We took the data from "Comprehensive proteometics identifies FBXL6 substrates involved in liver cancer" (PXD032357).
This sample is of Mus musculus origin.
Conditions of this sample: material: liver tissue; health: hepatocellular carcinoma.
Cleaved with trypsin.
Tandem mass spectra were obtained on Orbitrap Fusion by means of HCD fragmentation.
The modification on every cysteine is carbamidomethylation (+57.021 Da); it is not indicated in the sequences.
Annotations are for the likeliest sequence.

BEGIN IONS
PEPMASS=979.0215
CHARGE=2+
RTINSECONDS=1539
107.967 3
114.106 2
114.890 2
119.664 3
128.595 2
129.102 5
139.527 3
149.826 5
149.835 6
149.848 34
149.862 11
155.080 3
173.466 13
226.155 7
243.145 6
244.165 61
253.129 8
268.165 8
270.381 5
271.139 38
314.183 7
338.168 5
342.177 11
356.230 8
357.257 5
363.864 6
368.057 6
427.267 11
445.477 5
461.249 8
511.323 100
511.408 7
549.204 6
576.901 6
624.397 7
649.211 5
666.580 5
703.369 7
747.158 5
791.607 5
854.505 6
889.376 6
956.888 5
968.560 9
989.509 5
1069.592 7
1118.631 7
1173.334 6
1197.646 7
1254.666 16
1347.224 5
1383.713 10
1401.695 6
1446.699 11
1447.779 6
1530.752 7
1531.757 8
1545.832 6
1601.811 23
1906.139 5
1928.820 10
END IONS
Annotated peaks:
| m/z | ion |
|---|---|
| 129.102 | y1-H2O |
| 155.080 | internal PG |
| 226.155 | y2-H2O |
| 244.165 | y2 |
| 268.165 | internal IPG |
| 314.183 | internal K[GG]A |
| 356.230 | b2 |
| 427.267 | b3 |
| 461.249 | internal K[GG]AF |
| 511.323 | y5 |
| 624.397 | y6 |
| 703.369 | b5 |
| 854.505 | y8 |
| 968.560 | y9 |
| 989.509 | b8 |
| 1069.592 | y10 |
| 1197.646 | y11 |
| 1254.666 | y12 |
| 1383.713 | y13 |
| 1446.699 | b12 |
| 1530.752 | y14 |
| 1531.757 | y14 iso1 |
| 1601.811 | y15 |
Candidate sequences:
1. IK[GG]AFEGQTNTEIPGLPK | almost certain
Elemental formula: C87H141N23O28
Theoretical neutral mass: 1956.0316 Da
Error: -1.6 ppm
Intensity explained: 54%
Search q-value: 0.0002
Species: Mus musculus
Neutral mass: 1956.028 Da
Order not shown by the fragments: I1-K2, T10-E11, P13-L15, P16-K17